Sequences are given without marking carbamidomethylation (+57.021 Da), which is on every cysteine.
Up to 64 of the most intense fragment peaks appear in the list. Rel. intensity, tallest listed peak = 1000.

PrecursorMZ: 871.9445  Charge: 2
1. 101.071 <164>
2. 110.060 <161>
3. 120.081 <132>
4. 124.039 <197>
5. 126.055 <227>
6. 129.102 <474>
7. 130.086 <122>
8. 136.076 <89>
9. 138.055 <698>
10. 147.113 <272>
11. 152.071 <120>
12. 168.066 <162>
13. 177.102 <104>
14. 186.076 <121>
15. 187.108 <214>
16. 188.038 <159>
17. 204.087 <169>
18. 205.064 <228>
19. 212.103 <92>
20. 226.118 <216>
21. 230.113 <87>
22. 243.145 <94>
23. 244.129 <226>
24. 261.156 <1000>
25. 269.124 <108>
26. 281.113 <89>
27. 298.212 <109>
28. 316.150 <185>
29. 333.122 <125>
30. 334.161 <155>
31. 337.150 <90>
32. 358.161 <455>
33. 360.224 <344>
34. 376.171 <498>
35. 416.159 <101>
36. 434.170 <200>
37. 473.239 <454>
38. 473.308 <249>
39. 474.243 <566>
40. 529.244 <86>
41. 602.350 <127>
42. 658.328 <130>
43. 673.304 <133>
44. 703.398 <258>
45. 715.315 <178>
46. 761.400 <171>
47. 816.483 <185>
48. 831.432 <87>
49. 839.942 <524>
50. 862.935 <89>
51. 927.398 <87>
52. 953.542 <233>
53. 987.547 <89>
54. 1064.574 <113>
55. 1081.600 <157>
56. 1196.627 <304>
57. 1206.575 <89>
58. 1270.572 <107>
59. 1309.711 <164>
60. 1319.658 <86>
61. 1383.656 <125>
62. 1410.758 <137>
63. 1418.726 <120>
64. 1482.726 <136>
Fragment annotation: {"imm Q": 101.071, "y1-H2O": 129.102, "y1-NH3": 130.086, "y1": 147.113, "b2": 205.064, "QT-H2O internal": 212.103, "QT internal": 230.113, "y2-H2O": 243.145, "y2-NH3": 244.129, "y2": 261.156, "b3-CH4SO": 269.124, "b3": 333.122, "y3": 360.224, "b4-H2O": 416.159, "b4": 434.170, "y4": 473.308, "b5-H2O": 529.244, "y5": 602.350, "y6": 703.398, "y13-NH3++": 761.400, "y7": 816.483, "precursor-CH4SO++": 839.942, "precursor-H2O++": 862.935, "b8": 927.398, "y8": 953.542, "y9-NH3": 1064.574, "y9": 1081.600, "y10": 1196.627, "b11-CH4SO": 1206.575, "b11": 1270.572, "y11": 1309.711, "b12-CH4SO": 1319.658, "b12": 1383.656, "y12": 1410.758, "b13-CH4SO": 1418.726, "b13": 1482.726}
Candidates:
#1 GM[Oxidation]QTLDQHLTELVNK - 0.99
Formula: C73H123N21O26S | Share of listed intensity explained: 55% | Bonds covered: 13 of 14 | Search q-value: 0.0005 | Order not fixed by the main ion series: G1-M2

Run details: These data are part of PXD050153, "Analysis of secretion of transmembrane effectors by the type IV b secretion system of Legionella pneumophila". The sample comes from Legionella pneumophila. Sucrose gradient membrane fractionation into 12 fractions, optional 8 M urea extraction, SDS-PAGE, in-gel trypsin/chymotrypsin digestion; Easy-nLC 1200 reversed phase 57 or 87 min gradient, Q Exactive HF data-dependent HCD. Digestion was done with trypsin. These are HCD spectra.